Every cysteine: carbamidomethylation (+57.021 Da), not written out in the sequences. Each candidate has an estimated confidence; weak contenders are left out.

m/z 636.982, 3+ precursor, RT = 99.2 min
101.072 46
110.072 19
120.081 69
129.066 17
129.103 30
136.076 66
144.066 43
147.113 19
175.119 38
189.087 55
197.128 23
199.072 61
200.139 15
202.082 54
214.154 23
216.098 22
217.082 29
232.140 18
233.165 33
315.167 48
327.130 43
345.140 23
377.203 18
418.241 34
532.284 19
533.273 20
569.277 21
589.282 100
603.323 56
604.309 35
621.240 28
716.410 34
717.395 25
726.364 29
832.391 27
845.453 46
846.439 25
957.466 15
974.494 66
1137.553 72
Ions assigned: y9 at 1137.553 | y8 at 974.494 | Y immonium at 136.076 | b2-H2O at 199.072 | y5 at 603.323 | a2 at 189.087 | int(SN) at 202.082 | int(ISN) at 315.167 | y7 at 845.453 | Q immonium at 101.072 | b3-H2O at 327.130 | y1 at 175.119 | y3 at 418.241 | y6 at 716.410 | b2 at 217.082 | y12²⁺ at 726.364 | b3 at 345.140 | y9²⁺ at 569.277 | y4 at 532.284 | y8-NH3 at 957.466
Ranked matches:
  DTQISNLYEEIANKDR (very high, 99%)
Theoretical neutral mass: 1907.9225 Da
Matched intensity: 58%
Cleavages seen: 11 of 15
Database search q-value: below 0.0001
Protein match: DUF904 domain-containing protein (HCBAA847_0526, A0AAI8MLH7)
Protein's organism: Helicobacter cinaedi
Neutral mass: 1907.924 Da

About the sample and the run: Sample species: Helicobacter cinaedi CCUG 18818 = ATCC BAA-847. Recorded for this sample: strain: ATCC BAA-847. The proteins had been digested by trypsin. Note that the instrument was Q Exactive HF.